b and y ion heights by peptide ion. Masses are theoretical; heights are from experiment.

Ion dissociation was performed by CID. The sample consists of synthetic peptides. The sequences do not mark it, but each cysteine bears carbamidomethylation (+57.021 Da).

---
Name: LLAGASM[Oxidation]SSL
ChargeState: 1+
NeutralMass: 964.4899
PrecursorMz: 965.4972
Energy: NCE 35
mz: [298.2125, 306.1660, 355.2340, 426.2711, 453.2014, 513.3031, 540.2334, 611.2705, 660.3385, 668.2920, 739.3291, 747.3705, 834.4026, 852.4131]
intensity: [0.2, 0.9, 1.6, 4.4, 4.5, 6.3, 24.4, 4.4, 24.7, 30.7, 100.0, 20.0, 35.3, 6.5]
ann: ["b_3", "y_3", "b_4", "b_5", "y_4", "b_6", "y_5", "y_6", "b_7", "y_7", "y_8", "b_8", "b_9", "y_9"]

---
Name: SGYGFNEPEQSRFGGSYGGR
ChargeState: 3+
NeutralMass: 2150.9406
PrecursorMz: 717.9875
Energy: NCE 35
mz: [232.1404, 270.1323, 308.1241, 327.1537, 365.1456, 452.2252, 478.7385, 512.2140, 522.2545, 539.2573, 586.2838, 596.2787, 626.2569, 650.8051, 653.3002, 676.7969, 699.3315, 750.3311, 755.2995, 763.8528, 778.8419, 800.3686, 807.3526, 820.8742, 850.8686, 852.3522, 894.4084, 922.9192, 956.4697, 960.9110, 981.3948, 989.4218, 1032.9615, 1043.5017, 1109.4534, 1171.5603, 1196.4855, 1397.6556, 1499.6550]
intensity: [0.1, 0.1, 2.6, 0.1, 2.6, 0.7, 3.6, 6.5, 8.3, 0.9, 5.5, 3.4, 2.6, 2.7, 3.9, 2.9, 60.7, 1.8, 13.4, 20.8, 0.7, 3.2, 0.8, 80.5, 0.3, 0.4, 35.3, 100.0, 0.2, 0.2, 0.8, 0.5, 0.2, 0.1, 1.3, 0.1, 0.4, 0.1, 0.1]
ann: ["y_2", "y_5(2+)", "b_3", "y_7(2+)", "b_4", "y_4", "y_9(2+)", "b_5", "y_10(2+)", "y_5", "y_11(2+)", "y_6", "b_6", "y_12(2+)", "y_7", "b_12(2+)", "y_13(2+)", "b_13(2+)", "b_7", "y_14(2+)", "b_14(2+)", "y_8", "b_15(2+)", "y_15(2+)", "b_16(2+)", "b_8", "y_16(2+)", "y_17(2+)", "y_9", "b_18(2+)", "b_9", "b_19(2+)", "y_19(2+)", "y_10", "b_10", "y_11", "b_11", "y_13", "b_13"]

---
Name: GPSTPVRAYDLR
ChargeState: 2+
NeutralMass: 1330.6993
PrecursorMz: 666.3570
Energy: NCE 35
mz: [242.1135, 288.2030, 343.1612, 348.1954, 397.2194, 403.2299, 440.2140, 446.7536, 465.2456, 495.2800, 522.7591, 545.8038, 566.2933, 589.3198, 637.3304, 637.8462, 695.3835, 766.4206, 793.4315, 892.4999, 929.4839, 989.5527, 1044.5109, 1090.6003, 1157.5950, 1177.6324]
intensity: [0.1, 65.6, 0.2, 0.1, 0.1, 0.3, 0.2, 0.3, 0.3, 0.4, 0.1, 0.7, 0.3, 0.8, 0.8, 1.5, 0.3, 0.2, 0.1, 0.1, 0.9, 0.3, 100.0, 0.1, 1.6, 0.1]
ann: ["b_3", "y_2", "b_4", "b_7(2+)", "y_6(2+)", "y_3", "b_5", "y_7(2+)", "b_9(2+)", "y_8(2+)", "b_10(2+)", "y_9(2+)", "y_4", "y_10(2+)", "y_5", "y_11(2+)", "b_7", "b_8", "y_6", "y_7", "b_9", "y_8", "b_10", "y_9", "b_11", "y_10"]

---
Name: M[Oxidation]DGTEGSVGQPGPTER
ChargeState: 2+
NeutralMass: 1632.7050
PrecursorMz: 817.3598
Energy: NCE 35
mz: [263.0696, 304.1616, 320.0911, 405.2092, 421.1388, 421.2118, 502.2620, 514.2620, 550.1813, 559.2834, 607.2028, 607.2940, 656.3362, 686.3286, 694.2349, 743.8420, 784.3948, 793.3033, 841.4163, 850.3247, 940.4847, 978.3833, 1027.5167, 1075.4360, 1084.5382, 1132.4575, 1213.5808, 1229.5103, 1314.6284, 1330.5580, 1371.6499, 1459.6006, 1486.6769]
intensity: [0.5, 0.5, 0.4, 0.1, 1.2, 1.2, 4.4, 1.0, 2.3, 2.4, 0.8, 0.8, 100.0, 2.2, 1.7, 0.2, 6.1, 5.9, 32.1, 2.3, 7.4, 34.6, 3.5, 0.9, 12.0, 2.8, 4.6, 0.1, 0.9, 0.8, 0.8, 2.0, 0.2]
ann: ["b_2", "y_2", "b_3", "y_3", "b_4", "y_8(2+)", "y_4", "y_10(2+)", "b_5", "y_5", "b_6", "y_12(2+)", "y_6", "y_14(2+)", "b_7", "y_15(2+)", "y_7", "b_8", "y_8", "b_9", "y_9", "b_10", "y_10", "b_11", "y_11", "b_12", "y_12", "b_13", "y_13", "b_14", "y_14", "b_15", "y_15"]

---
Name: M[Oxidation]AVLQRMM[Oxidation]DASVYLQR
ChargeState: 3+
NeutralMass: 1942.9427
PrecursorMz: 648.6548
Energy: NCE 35
mz: [208.6344, 219.0798, 290.1661, 303.1775, 318.1482, 339.7003, 358.1996, 383.2163, 416.2616, 423.7198, 431.2323, 476.2484, 497.2375, 554.7510, 559.2908, 579.3250, 590.2696, 615.2863, 633.7856, 678.3933, 683.3198, 693.3369, 715.3920, 757.3661, 764.8515, 765.4254, 813.9081, 836.4625, 846.4324, 863.4424, 885.4228, 898.9609, 951.4894, 993.4678, 1098.5248, 1108.4948, 1179.5319, 1229.5653, 1266.5640, 1365.6323]
intensity: [0.1, 8.0, 5.4, 5.0, 19.3, 1.1, 2.6, 1.7, 11.8, 3.3, 5.6, 1.6, 5.9, 12.8, 10.8, 40.6, 22.1, 15.6, 27.7, 18.6, 10.6, 16.5, 5.6, 39.2, 9.2, 43.8, 100.0, 9.9, 4.3, 55.0, 5.8, 11.3, 6.7, 2.1, 1.6, 0.9, 2.4, 0.4, 0.1, 0.3]
ann: ["y_3(2+)", "b_2", "y_4(2+)", "y_2", "b_3", "y_5(2+)", "b_6(2+)", "y_6(2+)", "y_3", "b_7(2+)", "b_4", "y_8(2+)", "b_8(2+)", "b_9(2+)", "b_5", "y_4", "b_10(2+)", "y_10(2+)", "b_11(2+)", "y_5", "b_12(2+)", "y_11(2+)", "b_6", "y_12(2+)", "b_13(2+)", "y_6", "y_13(2+)", "y_7", "b_7", "y_14(2+)", "b_15(2+)", "y_15(2+)", "y_8", "b_8", "y_9", "b_9", "b_10", "y_10", "b_11", "b_12"]

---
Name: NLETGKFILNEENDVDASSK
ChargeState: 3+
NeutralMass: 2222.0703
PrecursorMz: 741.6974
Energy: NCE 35
mz: [228.1343, 234.1448, 321.1768, 322.1741, 357.1768, 361.1718, 392.2140, 418.1932, 452.2504, 458.2245, 482.7145, 507.2409, 508.7924, 515.2460, 547.2358, 565.8138, 604.2573, 606.3093, 630.3351, 643.3409, 660.7993, 694.8564, 721.3363, 790.4094, 835.3792, 858.9256, 883.4338, 903.4935, 916.4391, 933.9576, 964.4218, 1016.5775, 1038.9896, 1093.4644, 1130.6205, 1207.5073, 1259.6631, 1320.5914, 1388.7056]
intensity: [42.1, 17.5, 29.4, 10.3, 40.4, 13.9, 18.2, 6.4, 10.7, 24.9, 18.1, 84.8, 27.2, 4.6, 23.8, 22.6, 76.0, 69.7, 93.0, 22.4, 91.3, 63.1, 61.8, 39.8, 85.1, 43.1, 80.9, 63.2, 20.5, 100.0, 86.3, 48.3, 11.7, 31.3, 11.8, 39.6, 5.8, 2.8, 6.0]
ann: ["b_2", "y_2", "y_3", "b_6(2+)", "b_3", "y_7(2+)", "y_4", "y_8(2+)", "b_8(2+)", "b_4", "y_9(2+)", "y_5", "b_9(2+)", "b_5", "y_10(2+)", "b_10(2+)", "y_11(2+)", "y_6", "b_11(2+)", "b_6", "y_12(2+)", "b_12(2+)", "y_7", "b_7", "y_8", "b_15(2+)", "y_16(2+)", "b_8", "b_16(2+)", "y_17(2+)", "y_9", "b_9", "b_19(2+)", "y_10", "b_10", "y_11", "b_11", "y_12", "b_12"]

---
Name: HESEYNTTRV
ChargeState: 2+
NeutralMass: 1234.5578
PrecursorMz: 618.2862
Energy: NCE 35
mz: [267.1088, 274.1874, 323.6270, 354.1408, 375.2350, 377.1981, 380.6485, 431.1723, 476.2827, 481.6961, 483.1834, 485.2354, 549.7567, 559.7467, 590.3256, 646.2467, 753.3890, 760.2897, 861.3373, 882.4316, 962.3850, 969.4636, 1098.5062]
intensity: [35.2, 0.9, 0.2, 2.5, 1.9, 0.8, 0.3, 0.1, 5.5, 1.2, 6.2, 4.9, 2.3, 31.7, 9.2, 3.4, 17.0, 3.3, 1.2, 11.4, 1.4, 100.0, 30.9]
ann: ["b_2", "y_2", "b_5(2+)", "b_3", "y_3", "y_6(2+)", "b_6(2+)", "b_7(2+)", "y_4", "b_8(2+)", "b_4", "y_8(2+)", "y_9(2+)", "b_9(2+)", "y_5", "b_5", "y_6", "b_6", "b_7", "y_7", "b_8", "y_8", "y_9"]

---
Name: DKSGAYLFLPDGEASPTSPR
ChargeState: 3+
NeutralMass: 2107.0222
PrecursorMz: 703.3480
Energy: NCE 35
mz: [244.1292, 272.1717, 279.1557, 322.6718, 331.1612, 358.1903, 359.2037, 368.1872, 388.1827, 422.7116, 441.7214, 451.2223, 459.2198, 460.2514, 498.2635, 508.7358, 546.7899, 557.2622, 557.3042, 604.3033, 613.8042, 622.2831, 632.8140, 644.3362, 687.3384, 697.3353, 715.3734, 732.8539, 735.3672, 743.8804, 776.3699, 824.8963, 825.4121, 844.4159, 875.4202, 882.4356, 889.4414, 901.4374, 918.9362, 932.9574, 967.4625, 995.5197, 1016.4644, 1092.5724, 1113.5171, 1207.5994, 1226.6012, 1264.6208, 1373.6696, 1393.6635, 1464.7006, 1551.7325]
intensity: [0.9, 1.8, 5.1, 1.4, 0.1, 0.4, 1.9, 0.4, 0.6, 0.1, 4.5, 0.5, 1.3, 3.0, 8.9, 0.3, 1.2, 100.0, 100.0, 5.2, 12.5, 6.1, 1.2, 22.0, 7.0, 1.4, 13.1, 16.1, 8.5, 5.7, 23.5, 0.9, 2.6, 1.8, 2.4, 18.5, 0.2, 3.1, 1.5, 1.4, 0.5, 32.8, 1.8, 1.0, 15.5, 1.2, 1.2, 0.1, 0.1, 0.5, 0.7, 1.8]
ann: ["b_2", "y_2", "y_5(2+)", "y_6(2+)", "b_3", "y_7(2+)", "y_3", "b_7(2+)", "b_4", "y_8(2+)", "b_8(2+)", "y_9(2+)", "b_5", "y_4", "b_9(2+)", "y_10(2+)", "b_10(2+)", "y_11(2+)", "y_5", "b_11(2+)", "y_12(2+)", "b_6", "b_12(2+)", "y_6", "y_13(2+)", "b_13(2+)", "y_7", "b_14(2+)", "b_7", "y_14(2+)", "b_15(2+)", "b_16(2+)", "y_15(2+)", "y_8", "b_17(2+)", "b_8", "y_17(2+)", "y_9", "b_18(2+)", "y_18(2+)", "b_19(2+)", "b_9", "y_10", "b_10", "y_11", "b_11", "y_12", "b_12", "y_13", "b_13", "b_14", "b_15"]